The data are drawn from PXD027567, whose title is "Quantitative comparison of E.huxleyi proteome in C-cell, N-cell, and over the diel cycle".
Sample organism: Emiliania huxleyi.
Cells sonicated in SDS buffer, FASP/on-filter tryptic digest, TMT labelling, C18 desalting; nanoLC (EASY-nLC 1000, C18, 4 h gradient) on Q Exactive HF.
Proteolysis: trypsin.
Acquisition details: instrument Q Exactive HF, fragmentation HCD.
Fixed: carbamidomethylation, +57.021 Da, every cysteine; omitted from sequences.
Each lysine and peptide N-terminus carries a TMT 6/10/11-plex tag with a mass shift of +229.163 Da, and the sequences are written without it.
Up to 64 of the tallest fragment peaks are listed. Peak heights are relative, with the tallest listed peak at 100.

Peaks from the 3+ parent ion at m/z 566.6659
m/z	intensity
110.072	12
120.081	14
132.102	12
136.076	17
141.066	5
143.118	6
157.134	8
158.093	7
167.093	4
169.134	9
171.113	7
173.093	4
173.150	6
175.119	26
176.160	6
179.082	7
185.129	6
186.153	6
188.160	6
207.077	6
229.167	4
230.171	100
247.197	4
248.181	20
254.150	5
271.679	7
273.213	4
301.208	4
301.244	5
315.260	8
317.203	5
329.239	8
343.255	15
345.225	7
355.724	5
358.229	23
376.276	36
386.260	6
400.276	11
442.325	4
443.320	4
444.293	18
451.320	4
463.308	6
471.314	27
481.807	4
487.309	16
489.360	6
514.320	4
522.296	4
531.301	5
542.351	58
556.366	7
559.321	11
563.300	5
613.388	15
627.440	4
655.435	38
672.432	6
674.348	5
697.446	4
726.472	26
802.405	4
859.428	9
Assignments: 175.119 [y1]; 345.225 [y3]; 444.293 [y4]; 559.321 [y5]; 674.348 [y6]; 802.405 [y8]; 859.428 [y9]; 358.229 [b1]; 471.314 [b2]; 542.351 [b3]; 655.435 [b4]; 726.472 [b5]; 158.093 [y1-NH3]; 443.320 [a2]; 627.440 [a4]; 230.171 [tag ion]
Possible identities:
1. QIAIALGGADDVAVR, 99%
Modified residues: only the fixed ones
Formula: C71[13C]4H129N20[15N]O23
Monoisotopic mass: 1696.9675 Da
Error: +4.9 ppm
Explained intensity: 49%
Cleavages seen: 12 of 14
Measured neutral mass: 1696.976 Da
Order taken from the database: G8-A9, A13-V14